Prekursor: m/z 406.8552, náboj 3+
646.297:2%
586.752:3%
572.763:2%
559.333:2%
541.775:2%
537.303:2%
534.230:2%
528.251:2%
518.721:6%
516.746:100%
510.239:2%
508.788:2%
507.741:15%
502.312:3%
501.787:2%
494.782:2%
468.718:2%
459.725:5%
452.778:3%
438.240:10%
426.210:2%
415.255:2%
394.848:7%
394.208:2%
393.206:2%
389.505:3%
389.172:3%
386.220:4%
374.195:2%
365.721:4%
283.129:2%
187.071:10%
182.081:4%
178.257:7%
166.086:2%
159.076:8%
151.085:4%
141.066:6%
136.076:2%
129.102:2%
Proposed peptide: GENDRLNHTY
Reliability: confident
Molecular formula: C50H75N17O19
Theoretical neutral mass: 1217.5425 Da
Error: +1.0 ppm
Intensity explained: 63%
Cleavages seen: 5 of 9
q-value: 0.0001
Organism: Homo sapiens
Fragment ions: 182.081 y1+, 283.129 y2+, 534.230 y4+, 459.725 y7++, 516.746 y8++, 187.071 b2+, 468.718 b8++, 393.206 y6-H2O++, 507.741 y8-H2O++, 510.239 b9-H2O++, 159.076 a2+, 136.076 immonium Y

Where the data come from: Organism of origin: Homo sapiens. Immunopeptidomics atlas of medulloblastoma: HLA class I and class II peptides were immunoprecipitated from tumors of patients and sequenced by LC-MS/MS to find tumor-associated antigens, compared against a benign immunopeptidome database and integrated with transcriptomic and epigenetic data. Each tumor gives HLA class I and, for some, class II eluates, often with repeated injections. The sample: material: brain tumor tissue; clinical group: medulloblastoma; extract: HLA class I immunoprecipitation (W6/32). Take into account that no protease digestion was applied to these peptides. Instrument and fragmentation method: Orbitrap Fusion Lumos, CID.